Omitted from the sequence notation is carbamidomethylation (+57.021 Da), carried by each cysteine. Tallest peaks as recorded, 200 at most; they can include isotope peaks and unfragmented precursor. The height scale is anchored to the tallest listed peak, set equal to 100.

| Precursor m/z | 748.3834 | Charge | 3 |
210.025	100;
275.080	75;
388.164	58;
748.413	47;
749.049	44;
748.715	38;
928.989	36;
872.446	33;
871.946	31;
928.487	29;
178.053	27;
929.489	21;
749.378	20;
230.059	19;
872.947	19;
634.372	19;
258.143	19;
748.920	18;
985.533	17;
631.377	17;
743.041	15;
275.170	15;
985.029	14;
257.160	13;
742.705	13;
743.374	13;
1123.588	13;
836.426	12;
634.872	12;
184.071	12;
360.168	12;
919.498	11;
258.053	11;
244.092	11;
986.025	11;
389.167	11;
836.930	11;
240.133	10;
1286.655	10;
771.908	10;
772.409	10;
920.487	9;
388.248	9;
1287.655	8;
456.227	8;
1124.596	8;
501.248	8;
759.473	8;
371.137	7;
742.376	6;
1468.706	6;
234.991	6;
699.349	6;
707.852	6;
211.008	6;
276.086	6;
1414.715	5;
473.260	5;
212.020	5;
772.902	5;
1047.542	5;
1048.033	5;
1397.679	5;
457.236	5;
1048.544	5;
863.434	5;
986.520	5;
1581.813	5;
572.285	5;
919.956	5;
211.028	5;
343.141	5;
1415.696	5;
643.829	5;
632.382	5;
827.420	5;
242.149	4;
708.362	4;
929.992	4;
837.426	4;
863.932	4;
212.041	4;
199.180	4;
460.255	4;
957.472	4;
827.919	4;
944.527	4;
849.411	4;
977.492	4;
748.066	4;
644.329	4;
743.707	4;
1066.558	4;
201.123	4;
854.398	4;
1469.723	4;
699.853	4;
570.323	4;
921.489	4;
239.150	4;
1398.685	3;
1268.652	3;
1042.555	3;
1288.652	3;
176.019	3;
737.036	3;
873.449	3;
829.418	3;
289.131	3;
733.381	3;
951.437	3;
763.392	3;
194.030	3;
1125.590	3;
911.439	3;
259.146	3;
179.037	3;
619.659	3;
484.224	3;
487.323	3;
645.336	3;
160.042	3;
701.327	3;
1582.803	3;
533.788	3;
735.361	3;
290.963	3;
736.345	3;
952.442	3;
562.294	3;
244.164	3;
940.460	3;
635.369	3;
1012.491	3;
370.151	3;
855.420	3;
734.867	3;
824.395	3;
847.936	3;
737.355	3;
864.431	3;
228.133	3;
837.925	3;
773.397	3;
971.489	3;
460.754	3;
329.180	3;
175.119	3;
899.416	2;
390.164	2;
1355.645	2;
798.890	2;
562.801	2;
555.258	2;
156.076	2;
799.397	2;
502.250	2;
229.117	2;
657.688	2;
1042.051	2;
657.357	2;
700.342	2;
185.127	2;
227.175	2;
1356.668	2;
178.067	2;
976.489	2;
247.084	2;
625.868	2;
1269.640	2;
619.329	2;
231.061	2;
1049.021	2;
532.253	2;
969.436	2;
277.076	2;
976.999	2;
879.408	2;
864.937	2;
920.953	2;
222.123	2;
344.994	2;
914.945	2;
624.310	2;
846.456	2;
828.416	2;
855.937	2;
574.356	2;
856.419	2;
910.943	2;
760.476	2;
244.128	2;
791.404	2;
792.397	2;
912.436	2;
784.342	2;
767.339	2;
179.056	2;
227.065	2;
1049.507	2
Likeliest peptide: CNLLAEKQYGFCKGSVIQK (99%)
Theoretical neutral mass: 2242.1238 Da | Share of listed intensity explained: 54% | Bond coverage: 18 of 18 | Taxon: Bos taurus | Stretches of unproven order: none
Interpreted peaks:
185.127,internal LA
199.180,internal LL-CO
227.175,internal LL
228.133,internal NL
242.149,internal IQ
244.128,internal GSV
244.164,y4^2
247.084,a2
257.160,y2-H2O
258.053,b2-NH3
258.143,y2-NH3
259.146,y2-NH3 isotope
275.080,b2
275.170,y2
276.086,b2 isotope
289.131,internal CK
329.180,internal AEK
360.168,a3
370.151,b3-H2O
371.137,b3-NH3
388.164,b3
388.248,y3
389.167,b3 isotope
457.236,internal AEKQ
460.255,y8^2
460.754,y8^2 isotope
484.224,b4-NH3
487.323,y4
501.248,b4
502.250,b4 isotope
533.788,y9^2
555.258,b5-NH3
562.294,y10^2
562.801,y10^2 isotope
572.285,b5
574.356,y5
619.329,y16^3
619.659,y16^3 isotope
631.377,y6
632.382,y6 isotope
643.829,y11^2
644.329,y11^2 isotope
699.349,y12-NH3^2
699.853,y12-NH3^2 isotope
701.327,b6
707.852,y12^2
742.376,precursor-H2O^3
742.705,precursor-NH3^3
743.041,precursor-NH3^3 isotope
743.374,precursor-NH3^3 2nd isotope
743.707,precursor-NH3^3 3rd isotope
759.473,y7
760.476,y7 isotope
763.392,y13-NH3^2
771.908,y13^2
772.409,y13^2 isotope
827.420,y14-H2O^2
827.919,y14-H2O^2 isotope
828.416,y14-H2O^2 2nd isotope
829.418,b7
836.426,y14^2
836.930,y14^2 isotope
837.426,y14^2 2nd isotope
837.925,y14^2 3rd isotope
863.434,y15-NH3^2
863.932,y15-NH3^2 isotope
864.431,y15-NH3^2 2nd isotope
864.937,y15-NH3^2 3rd isotope
871.946,y15^2
872.446,y15^2 isotope
872.947,y15^2 2nd isotope
873.449,y15^2 3rd isotope
919.498,y8
928.487,y16^2
928.989,y16^2 isotope
929.489,a8
940.460,b8-NH3
957.472,b8
985.029,y17^2
985.533,y17^2 isotope
1042.051,y18^2
1042.555,y18^2 isotope
1049.021,b18^2
1066.558,y9
1123.588,y10
1124.596,y10 isotope
1125.590,y10 2nd isotope
1268.652,y11-H2O
1269.640,y11-NH3
1286.655,y11
1287.655,y11 isotope
1288.652,y11 2nd isotope
1397.679,y12-NH3
1398.685,y12-NH3 isotope
1414.715,y12

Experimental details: Species in the dataset: Homo sapiens and Mus musculus. Proteins were cut into peptides with trypsin. Mass spectrometer: Q Exactive.